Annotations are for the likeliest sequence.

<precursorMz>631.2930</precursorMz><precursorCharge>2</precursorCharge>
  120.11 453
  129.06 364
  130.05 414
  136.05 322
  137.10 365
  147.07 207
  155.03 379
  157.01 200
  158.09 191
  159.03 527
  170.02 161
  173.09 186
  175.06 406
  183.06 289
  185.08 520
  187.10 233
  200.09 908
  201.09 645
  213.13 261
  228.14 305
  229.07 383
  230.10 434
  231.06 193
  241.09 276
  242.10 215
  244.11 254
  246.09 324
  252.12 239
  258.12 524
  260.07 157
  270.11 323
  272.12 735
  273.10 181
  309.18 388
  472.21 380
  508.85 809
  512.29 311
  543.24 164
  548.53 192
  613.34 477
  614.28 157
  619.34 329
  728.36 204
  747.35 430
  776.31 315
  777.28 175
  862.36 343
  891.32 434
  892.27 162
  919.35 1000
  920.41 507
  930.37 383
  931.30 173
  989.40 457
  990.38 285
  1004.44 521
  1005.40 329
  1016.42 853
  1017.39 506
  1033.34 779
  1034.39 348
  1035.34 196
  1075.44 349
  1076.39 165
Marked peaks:
155.03	y1 +K[Label:13C(6)15N(2)]
252.12	y2 +P
309.18	y3 +G
472.21	y4 +Y
619.34	y5 +F
747.35	y7 +GA
862.36	y8 +D
919.35	y9 +G
1016.42	y10 +P
508.85	y10++
246.09	b2 +MN
137.10	y1-H2O
120.11	F immonium
136.05	Y immonium
920.41	y9 isotope
1017.39	y10 isotope
Leading candidate: MNPGDGAFYGPK[Label:13C(6)15N(2)] (99%)
Molecular formula: C50[13C]6H80N12[15N]2O17S
Mass error: +2.1 ppm
Intensity explained: 32%
Bonds covered: 9 of 11
Protein: Threonine--tRNA ligase 2, cytoplasmic (TARS3, A2RTX5)
Species: Homo sapiens
Stretches of unproven order: M1-N2, G6-A7

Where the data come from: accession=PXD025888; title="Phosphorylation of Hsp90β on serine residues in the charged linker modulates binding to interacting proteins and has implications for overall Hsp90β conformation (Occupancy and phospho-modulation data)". organism=Homo sapiens. Acquisition instrument: Orbitrap Fusion. The fragment scans are low resolution (about ±0.5 m/z).